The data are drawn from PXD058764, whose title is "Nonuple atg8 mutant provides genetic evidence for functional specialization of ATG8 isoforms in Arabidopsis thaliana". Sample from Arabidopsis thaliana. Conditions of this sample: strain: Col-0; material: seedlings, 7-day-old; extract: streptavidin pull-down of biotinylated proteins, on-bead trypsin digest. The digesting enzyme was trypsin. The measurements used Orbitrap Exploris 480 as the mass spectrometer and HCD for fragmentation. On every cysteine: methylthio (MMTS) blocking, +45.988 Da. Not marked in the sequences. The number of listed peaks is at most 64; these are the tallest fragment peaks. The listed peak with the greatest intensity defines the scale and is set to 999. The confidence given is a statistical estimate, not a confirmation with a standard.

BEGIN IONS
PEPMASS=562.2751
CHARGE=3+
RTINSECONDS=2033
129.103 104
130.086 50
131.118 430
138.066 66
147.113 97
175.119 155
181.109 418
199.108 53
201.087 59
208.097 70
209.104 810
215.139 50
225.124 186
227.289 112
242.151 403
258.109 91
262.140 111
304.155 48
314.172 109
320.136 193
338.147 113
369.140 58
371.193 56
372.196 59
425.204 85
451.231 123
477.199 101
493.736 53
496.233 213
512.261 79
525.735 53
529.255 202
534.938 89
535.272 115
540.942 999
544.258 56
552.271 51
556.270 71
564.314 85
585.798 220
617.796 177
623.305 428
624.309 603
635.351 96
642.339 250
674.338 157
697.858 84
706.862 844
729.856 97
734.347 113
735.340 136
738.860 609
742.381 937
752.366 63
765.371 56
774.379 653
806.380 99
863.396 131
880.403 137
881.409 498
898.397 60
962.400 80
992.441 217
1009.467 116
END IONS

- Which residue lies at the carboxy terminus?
  Arginine (R)

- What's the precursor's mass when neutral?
  Neutral mass: 1683.803 Da; formula: (m/z − 1.00728) × 3.

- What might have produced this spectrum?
  HAELLAAGGEEM(ox)RER, 99%

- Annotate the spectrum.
  m/z 175.119: y1
m/z 304.155: y4^2+
m/z 525.735: y9^2+
m/z 617.796: y11^2+
m/z 674.338: y12^2+
m/z 738.860: y13^2+
m/z 774.379: y14^2+
m/z 209.104: b2
m/z 338.147: b3
m/z 451.231: b4
m/z 564.314: b5
m/z 635.351: b6
m/z 962.400: y8-17
m/z 493.736: y9-64^2+
m/z 585.798: y11-64^2+
m/z 642.339: y12-64^2+
m/z 706.862: y13-64^2+
m/z 729.856: y13-18^2+
m/z 742.381: y14-64^2+
m/z 765.371: y14-18^2+
m/z 320.136: b3-18
m/z 181.109: a2
m/z 540.942: precursor-64^3+
m/z 556.270: precursor-18^3+
m/z 314.172: internal AEL